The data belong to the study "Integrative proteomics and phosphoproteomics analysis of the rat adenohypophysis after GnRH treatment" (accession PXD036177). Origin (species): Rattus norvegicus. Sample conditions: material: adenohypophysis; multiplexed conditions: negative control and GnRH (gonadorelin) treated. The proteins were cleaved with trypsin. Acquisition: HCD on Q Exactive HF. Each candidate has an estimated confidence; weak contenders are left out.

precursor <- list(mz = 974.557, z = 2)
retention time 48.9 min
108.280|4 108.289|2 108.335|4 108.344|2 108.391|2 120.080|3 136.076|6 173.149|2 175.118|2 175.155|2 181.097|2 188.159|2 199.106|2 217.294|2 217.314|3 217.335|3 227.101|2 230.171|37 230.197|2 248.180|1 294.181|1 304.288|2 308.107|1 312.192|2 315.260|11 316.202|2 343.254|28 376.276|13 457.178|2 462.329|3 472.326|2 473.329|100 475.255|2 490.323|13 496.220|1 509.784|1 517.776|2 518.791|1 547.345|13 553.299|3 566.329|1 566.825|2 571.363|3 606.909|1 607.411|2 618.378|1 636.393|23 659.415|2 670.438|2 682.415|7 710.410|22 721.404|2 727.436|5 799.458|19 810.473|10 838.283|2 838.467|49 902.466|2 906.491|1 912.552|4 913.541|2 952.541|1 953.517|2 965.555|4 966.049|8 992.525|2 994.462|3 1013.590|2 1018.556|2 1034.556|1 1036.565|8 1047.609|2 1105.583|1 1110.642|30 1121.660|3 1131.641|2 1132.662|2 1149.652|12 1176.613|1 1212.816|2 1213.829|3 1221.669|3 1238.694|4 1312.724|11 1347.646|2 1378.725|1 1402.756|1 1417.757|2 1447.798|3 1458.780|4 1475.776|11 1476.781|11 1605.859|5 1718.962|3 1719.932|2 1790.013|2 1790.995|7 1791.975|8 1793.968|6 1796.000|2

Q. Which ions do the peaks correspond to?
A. 376.276 = y1; 473.329 = y2; 636.393 = y3; 799.458 = y4; 912.552 = y5; 1013.590 = y6; 1110.642 = y7; 1238.694 = y8; 1458.780 = y10; 1605.859 = y11; 343.254 = b1; 490.323 = b2; 547.345 = b3; 710.410 = b4; 838.467 = b5; 1036.565 = b7; 1149.652 = b8; 1312.724 = b9; 1475.776 = b10; 618.378 = y3-18; 1221.669 = y8-17; 1018.556 = b7-18; 1131.641 = b8-18; 315.260 = a1; 462.329 = a2; 682.415 = a4; 810.473 = a5; 1121.660 = a8; 965.555 = precursor-18^2; 966.049 = precursor-17^2; 181.097 = internal PT-18; 199.106 = internal PT; 294.181 = internal PTI-18; 312.192 = internal PTI; 475.255 = internal PTIY; 496.220 = internal FGYQ; 120.080 = immonium F; 136.076 = immonium Y; 230.171 = intact tag; 1476.781 = b10 iso1

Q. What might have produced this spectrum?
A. (+229.16)-LFGYQPTIYYPK(+229.16), probability 99%